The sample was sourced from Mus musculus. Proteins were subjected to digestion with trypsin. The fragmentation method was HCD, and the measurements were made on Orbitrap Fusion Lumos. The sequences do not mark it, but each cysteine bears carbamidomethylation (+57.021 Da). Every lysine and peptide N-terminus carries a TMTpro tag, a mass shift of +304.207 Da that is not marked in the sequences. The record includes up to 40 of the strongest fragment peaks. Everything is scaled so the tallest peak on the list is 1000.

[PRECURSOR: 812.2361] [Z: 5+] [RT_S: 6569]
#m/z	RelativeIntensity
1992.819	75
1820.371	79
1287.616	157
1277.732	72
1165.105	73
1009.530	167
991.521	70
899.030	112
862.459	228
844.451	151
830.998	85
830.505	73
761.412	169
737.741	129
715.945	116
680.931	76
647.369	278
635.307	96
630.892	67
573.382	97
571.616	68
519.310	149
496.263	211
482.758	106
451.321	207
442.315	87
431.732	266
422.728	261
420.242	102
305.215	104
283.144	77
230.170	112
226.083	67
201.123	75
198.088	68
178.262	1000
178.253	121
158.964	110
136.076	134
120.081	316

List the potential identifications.
  DVQNTFYDIVAEFGPMEHTQAVDYVKK (0.90)

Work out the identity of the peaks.
120.081 Imm-F; 136.076 Imm-Y; 305.215 whole tag; 420.242 b1; 442.315 y2^2; 451.321 y1; 519.310 b2; 573.382 y4^2; 630.892 y5^2; 647.369 b3; 715.945 y7^2; 737.741 y14^3; 761.412 b4; 830.505 y9^2; 844.451 b5-H2O; 862.459 b5; 899.030 y10^2; 991.521 b6-H2O; 1009.530 b6; 1287.616 b8

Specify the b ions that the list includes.
b1, b2, b3, b4, b5, b6 and b8.

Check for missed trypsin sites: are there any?
Missed after K26; count 1.